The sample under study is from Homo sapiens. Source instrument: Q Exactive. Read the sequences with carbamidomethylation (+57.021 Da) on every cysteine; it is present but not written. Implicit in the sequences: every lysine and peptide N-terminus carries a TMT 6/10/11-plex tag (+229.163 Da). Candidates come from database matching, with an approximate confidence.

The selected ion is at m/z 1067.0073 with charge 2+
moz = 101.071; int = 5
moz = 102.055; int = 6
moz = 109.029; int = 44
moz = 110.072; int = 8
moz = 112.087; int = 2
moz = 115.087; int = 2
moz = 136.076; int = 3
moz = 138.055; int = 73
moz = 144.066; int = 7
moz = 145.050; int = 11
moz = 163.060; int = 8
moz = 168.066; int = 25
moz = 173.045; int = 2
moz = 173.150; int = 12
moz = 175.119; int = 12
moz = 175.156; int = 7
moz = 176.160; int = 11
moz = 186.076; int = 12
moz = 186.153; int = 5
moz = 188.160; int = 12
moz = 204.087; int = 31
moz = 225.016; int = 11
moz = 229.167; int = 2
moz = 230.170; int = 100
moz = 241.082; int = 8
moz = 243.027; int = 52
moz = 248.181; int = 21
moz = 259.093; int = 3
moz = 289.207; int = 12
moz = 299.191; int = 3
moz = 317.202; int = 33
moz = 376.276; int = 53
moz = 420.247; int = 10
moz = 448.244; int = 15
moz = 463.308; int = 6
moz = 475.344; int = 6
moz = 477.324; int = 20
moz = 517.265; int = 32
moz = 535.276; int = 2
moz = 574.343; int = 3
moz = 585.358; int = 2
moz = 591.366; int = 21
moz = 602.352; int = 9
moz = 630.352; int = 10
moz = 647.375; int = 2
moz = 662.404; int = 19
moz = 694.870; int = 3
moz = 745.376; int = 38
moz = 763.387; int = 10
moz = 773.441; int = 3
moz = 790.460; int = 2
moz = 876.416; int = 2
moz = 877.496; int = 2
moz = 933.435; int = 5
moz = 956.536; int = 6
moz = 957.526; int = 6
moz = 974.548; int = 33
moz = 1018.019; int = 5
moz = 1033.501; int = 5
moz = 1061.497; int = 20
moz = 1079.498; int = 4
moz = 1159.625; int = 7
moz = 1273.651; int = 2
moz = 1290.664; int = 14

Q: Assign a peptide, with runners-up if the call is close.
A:
- SMS[Phospho]LDMGQPSQANTK (confidence 99%)

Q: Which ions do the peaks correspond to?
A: y1 376.276; y2 477.324; y3 591.366; y4 662.404; y5 790.460; y6 877.496; y7 974.548; y9 1159.625; y10 1290.664; b1 317.202; b2 448.244; y3-NH3 574.343; y5-NH3 773.441; y7-H2O 956.536; y7-NH3 957.526; y10-NH3 1273.651; b3-H3PO4 517.265; b4-H3PO4 630.352; b5-H3PO4 745.376; b6-H3PO4 876.416; b7-H3PO4 933.435; b8-H3PO4 1061.497; a1 289.207; a2 420.247; prec-H3PO4^2 1018.019; Imm-Q 101.071; whole tag 230.170